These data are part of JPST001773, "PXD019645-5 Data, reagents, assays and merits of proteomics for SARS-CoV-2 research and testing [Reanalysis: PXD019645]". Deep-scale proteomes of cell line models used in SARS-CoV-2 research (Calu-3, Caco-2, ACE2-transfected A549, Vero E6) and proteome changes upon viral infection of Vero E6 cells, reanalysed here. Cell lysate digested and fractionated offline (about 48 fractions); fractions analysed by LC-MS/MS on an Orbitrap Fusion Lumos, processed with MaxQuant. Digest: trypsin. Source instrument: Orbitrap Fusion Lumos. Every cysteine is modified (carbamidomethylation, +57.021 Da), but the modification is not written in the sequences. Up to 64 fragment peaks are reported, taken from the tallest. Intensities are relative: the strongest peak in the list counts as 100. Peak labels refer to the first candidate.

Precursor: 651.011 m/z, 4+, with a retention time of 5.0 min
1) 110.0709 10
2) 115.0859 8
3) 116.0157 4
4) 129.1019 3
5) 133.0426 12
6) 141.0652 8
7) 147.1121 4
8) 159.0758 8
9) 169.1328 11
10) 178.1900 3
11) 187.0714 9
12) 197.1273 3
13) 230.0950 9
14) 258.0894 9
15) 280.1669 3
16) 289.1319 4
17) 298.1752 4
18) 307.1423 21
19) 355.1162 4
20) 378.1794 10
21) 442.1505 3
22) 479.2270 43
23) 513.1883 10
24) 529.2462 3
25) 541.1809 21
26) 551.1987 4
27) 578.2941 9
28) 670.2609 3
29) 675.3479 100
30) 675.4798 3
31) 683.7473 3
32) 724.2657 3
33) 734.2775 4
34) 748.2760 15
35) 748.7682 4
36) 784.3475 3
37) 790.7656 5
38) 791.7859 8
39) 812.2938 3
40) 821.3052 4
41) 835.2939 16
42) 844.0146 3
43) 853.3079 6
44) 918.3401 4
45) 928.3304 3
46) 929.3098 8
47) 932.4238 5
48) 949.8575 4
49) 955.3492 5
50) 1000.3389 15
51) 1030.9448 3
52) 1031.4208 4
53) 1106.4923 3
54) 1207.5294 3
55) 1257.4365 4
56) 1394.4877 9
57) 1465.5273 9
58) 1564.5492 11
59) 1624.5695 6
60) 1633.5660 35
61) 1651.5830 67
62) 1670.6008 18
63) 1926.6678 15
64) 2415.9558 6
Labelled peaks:
mz,ion
147.1121,y1
307.1423,y2
378.1794,y3
479.2270,y4
578.2941,y5
675.3479,y6
932.4238,y8
1106.4923,y10
1207.5294,y11
187.0714,b2
541.1809,b5
929.3098,b8
1000.3389,b9
1257.4365,b11
1394.4877,b12
748.2760,b13++
791.7859,b14++
835.2939,b15++
1926.6678,b17
129.1019,y1-H2O
289.1319,y2-H2O
1564.5492,b14-H2O
1651.5830,b15-H2O
159.0758,a2
513.1883,a5
169.1328,int PV-CO
197.1273,int PV
230.0950,int PC-CO
258.0894,int PC
280.1669,int PVT-H2O
298.1752,int PVT
355.1162,int CGH
529.2462,int PVTAC
670.2609,int PCHTSS
110.0709,imm H
133.0426,imm C(cam)
Ranking:
  ADCGHPCMAPCHTSSPCPVTACK, 99%
Modifications: only the fixed ones | Explained intensity: 74% | Bonds covered: 15 of 22 | Neutral mass: 2600.015 Da